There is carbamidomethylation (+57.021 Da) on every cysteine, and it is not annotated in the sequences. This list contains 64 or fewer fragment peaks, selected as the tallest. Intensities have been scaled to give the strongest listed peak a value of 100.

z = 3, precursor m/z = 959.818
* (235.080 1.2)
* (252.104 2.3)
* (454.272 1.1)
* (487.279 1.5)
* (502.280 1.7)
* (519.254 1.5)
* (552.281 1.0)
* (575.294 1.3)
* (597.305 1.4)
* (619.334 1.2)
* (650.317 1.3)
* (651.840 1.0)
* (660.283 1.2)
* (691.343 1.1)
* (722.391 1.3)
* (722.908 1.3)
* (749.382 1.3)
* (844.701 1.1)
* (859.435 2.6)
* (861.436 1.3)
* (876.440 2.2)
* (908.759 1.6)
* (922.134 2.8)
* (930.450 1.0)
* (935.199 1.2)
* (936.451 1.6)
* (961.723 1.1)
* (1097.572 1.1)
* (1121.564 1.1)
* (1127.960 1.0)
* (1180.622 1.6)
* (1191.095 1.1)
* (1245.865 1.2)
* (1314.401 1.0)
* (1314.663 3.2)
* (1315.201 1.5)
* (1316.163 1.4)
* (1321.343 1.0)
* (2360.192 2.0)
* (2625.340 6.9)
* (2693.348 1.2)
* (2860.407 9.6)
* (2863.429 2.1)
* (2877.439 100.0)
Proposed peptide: NHPAVVMWSVANEPSSALKPAAYYFK
Confidence: 60%
Observed mass: 2876.432 Da
Fragment assignments:
* (235.080 1.2) b2-17
* (252.104 2.3) b2
* (454.272 1.1) ?
* (487.279 1.5) ?
* (502.280 1.7) ?
* (519.254 1.5) ?
* (552.281 1.0) b10-18^2+
* (575.294 1.3) ?
* (597.305 1.4) ?
* (619.334 1.2) ?
* (650.317 1.3) ?
* (651.840 1.0) ?
* (660.283 1.2) ?
* (691.343 1.1) y5
* (722.391 1.3) ?
* (722.908 1.3) ?
* (749.382 1.3) b7
* (844.701 1.1) ?
* (859.435 2.6) y7
* (861.436 1.3) ?
* (876.440 2.2) ?
* (908.759 1.6) ?
* (922.134 2.8) ?
* (930.450 1.0) ?
* (935.199 1.2) ?
* (936.451 1.6) ?
* (961.723 1.1) ?
* (1097.572 1.1) ?
* (1121.564 1.1) b10
* (1127.960 1.0) ?
* (1180.622 1.6) ?
* (1191.095 1.1) ?
* (1245.865 1.2) ?
* (1314.401 1.0) ?
* (1314.663 3.2) ?
* (1315.201 1.5) ?
* (1316.163 1.4) ?
* (1321.343 1.0) ?
* (2360.192 2.0) ?
* (2625.340 6.9) ?
* (2693.348 1.2) ?
* (2860.407 9.6) ?
* (2863.429 2.1) ?
* (2877.439 100.0) p

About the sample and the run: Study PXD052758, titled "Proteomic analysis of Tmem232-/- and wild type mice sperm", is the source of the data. Sample species: Mus musculus. Experimental condition: material: sperm from caudal epididymis; time: 8 weeks old; multiplexed genotypes: Tmem232 knockout and wild type. The proteins underwent trypsin digestion. Acquisition was done on timsTOF Pro. Peaks come from MaxQuant's processed lists, in which most multiply charged fragments are given as 1+.